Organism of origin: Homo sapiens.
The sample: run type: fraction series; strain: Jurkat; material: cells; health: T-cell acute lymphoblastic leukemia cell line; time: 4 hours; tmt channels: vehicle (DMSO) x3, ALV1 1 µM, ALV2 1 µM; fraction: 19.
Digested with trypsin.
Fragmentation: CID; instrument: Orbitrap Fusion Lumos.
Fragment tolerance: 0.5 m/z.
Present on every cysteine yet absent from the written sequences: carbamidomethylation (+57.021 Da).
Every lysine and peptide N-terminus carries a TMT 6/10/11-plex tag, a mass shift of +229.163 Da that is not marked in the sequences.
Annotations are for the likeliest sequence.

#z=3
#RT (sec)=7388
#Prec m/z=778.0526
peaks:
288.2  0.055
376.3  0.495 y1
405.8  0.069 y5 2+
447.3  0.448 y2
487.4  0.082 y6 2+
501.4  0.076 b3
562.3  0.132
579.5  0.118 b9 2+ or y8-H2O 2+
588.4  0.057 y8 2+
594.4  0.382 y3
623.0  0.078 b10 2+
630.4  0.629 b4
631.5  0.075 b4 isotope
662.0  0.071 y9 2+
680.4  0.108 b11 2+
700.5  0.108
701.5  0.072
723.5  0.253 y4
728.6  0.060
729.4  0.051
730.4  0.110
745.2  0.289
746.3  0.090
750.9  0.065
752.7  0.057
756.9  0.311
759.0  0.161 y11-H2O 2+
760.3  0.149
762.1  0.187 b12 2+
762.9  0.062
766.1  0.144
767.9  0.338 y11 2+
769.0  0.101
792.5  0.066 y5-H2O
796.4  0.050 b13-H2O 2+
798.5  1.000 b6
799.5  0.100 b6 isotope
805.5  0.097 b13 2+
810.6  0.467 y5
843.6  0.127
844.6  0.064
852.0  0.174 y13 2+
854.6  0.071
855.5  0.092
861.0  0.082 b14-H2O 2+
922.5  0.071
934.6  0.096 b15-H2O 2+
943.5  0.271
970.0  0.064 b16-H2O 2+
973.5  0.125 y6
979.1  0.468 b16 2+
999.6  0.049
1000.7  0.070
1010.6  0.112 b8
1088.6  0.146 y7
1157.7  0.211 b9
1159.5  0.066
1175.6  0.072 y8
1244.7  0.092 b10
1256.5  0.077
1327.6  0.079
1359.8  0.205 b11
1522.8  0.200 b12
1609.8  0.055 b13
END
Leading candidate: LSAEPAPDFSDYSEM[Oxidation]AK
Estimated probability: 0.99
Modifications: oxidation on M15 | Precursor error: +0.6 ppm | Bond coverage: 12 of 16 | Species: Homo sapiens | Observed mass: 2331.136 Da | Order not shown by the fragments: L1-A3, P5-A6, P7-D8